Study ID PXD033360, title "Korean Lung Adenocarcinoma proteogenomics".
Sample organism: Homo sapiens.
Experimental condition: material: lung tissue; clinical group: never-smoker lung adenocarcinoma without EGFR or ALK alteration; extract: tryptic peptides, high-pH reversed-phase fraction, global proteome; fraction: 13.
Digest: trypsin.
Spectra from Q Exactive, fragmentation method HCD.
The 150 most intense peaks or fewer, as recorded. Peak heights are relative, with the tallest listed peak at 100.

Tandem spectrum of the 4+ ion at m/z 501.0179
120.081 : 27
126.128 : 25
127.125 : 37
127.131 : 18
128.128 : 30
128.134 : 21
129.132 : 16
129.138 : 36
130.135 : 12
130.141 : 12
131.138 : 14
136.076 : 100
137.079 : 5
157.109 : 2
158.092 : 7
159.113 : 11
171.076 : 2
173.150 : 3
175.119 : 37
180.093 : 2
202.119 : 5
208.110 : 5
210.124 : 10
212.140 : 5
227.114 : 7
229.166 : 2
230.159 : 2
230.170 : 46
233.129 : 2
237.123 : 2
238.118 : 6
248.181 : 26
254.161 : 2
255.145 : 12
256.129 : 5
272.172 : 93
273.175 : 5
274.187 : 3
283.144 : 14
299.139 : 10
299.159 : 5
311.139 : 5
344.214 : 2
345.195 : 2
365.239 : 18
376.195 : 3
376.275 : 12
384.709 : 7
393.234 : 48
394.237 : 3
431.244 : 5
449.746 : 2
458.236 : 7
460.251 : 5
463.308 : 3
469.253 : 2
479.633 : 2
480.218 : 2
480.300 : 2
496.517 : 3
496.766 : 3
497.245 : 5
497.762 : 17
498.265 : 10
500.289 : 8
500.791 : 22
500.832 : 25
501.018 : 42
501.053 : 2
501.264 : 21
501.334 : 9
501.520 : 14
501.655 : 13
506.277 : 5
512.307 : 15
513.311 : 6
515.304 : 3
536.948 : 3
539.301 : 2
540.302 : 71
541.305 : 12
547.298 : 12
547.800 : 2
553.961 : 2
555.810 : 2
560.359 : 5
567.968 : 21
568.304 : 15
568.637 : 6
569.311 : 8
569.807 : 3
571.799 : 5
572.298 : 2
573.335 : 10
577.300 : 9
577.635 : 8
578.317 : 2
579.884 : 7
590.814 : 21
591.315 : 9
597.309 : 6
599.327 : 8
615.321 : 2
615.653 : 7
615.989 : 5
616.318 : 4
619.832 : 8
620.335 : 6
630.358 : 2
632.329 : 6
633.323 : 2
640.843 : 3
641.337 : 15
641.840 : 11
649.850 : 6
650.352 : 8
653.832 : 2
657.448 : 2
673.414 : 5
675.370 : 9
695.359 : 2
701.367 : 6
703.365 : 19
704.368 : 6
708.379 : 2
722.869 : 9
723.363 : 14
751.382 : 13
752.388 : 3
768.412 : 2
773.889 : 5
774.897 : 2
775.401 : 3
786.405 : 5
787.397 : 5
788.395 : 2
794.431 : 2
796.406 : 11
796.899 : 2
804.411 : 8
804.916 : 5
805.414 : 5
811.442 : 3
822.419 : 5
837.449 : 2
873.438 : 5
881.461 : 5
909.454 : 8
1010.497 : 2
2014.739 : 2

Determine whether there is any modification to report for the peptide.
Yes. Modification entry: a TMT 6/10/11-plex tag on the N-terminus.

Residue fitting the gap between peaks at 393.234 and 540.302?
They sit 147.068 apart, and that matches phenylalanine (F) (residue mass 147.068).

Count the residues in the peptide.
Residue count: 15.

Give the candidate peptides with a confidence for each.
[TMT6plex]-YFYTSVSRPGRGEPR (prob. 99%)

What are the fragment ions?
{"120.081": "imm F", "126.128": "reporter", "127.125": "reporter", "127.131": "reporter", "128.128": "reporter", "128.134": "reporter", "129.132": "reporter", "129.138": "reporter", "130.135": "reporter", "130.141": "reporter", "131.138": "reporter", "136.076": "imm Y", "137.079": "imm Y 13C", "157.109": "y1-H2O+", "158.092": "y1-NH3+", "175.119": "y1+", "230.170": "tag ion", "254.161": "y2-H2O+", "255.145": "y2-NH3+", "272.172": "y2+", "273.175": "y2+ 13C", "283.144": "int FY-CO", "299.159": "y5-NH3++", "311.139": "int FY", "365.239": "a1+", "376.195": "y7-NH3++", "384.709": "y7++", "393.234": "b1+", "394.237": "b1+ 13C", "458.236": "y4+", "496.517": "prec-H2O++++", "496.766": "prec-NH3++++", "497.245": "int PGRGE", "497.762": "y9-NH3++", "498.265": "y9-NH3++ 13C", "501.018": "prec++++", "501.264": "prec++++ 13C", "501.520": "prec++++ 13C2", "506.277": "y9++", "512.307": "a2+", "513.311": "a2+ 13C", "536.948": "y14+++", "540.302": "b2+", "541.305": "b2+ 13C", "547.298": "y10-NH3++", "547.800": "y10-NH3++ 13C", "555.810": "y10++", "577.300": "b13+++", "577.635": "b13+++ 13C", "590.814": "y11-NH3++", "591.315": "y11-NH3++ 13C", "597.309": "y5-NH3+", "599.327": "y11++", "640.843": "y12-H2O++", "641.337": "y12-NH3++", "641.840": "y12-NH3++ 13C", "649.850": "y12++", "650.352": "y12++ 13C", "675.370": "a3+", "703.365": "b3+", "704.368": "b3+ 13C", "722.869": "y13-NH3++", "751.382": "y7-NH3+", "752.388": "y7-NH3+ 13C", "768.412": "y7+", "786.405": "b4-H2O+", "796.406": "y14-NH3++", "804.411": "b4+", "805.414": "b4+ 13C", "873.438": "b5-H2O+"}

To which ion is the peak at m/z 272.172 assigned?
The identity of the m/z 272.172 peak is y2+: the last 2 residues (PR), charge 1+.

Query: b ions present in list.
b1, b2, b3, b4 and b13.

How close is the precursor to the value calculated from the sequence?
The theoretical m/z is 501.0181, which gives an error of -0.3 ppm.

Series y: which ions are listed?
y1, y2, y4, y7, y9, y10, y11, y12 and y14.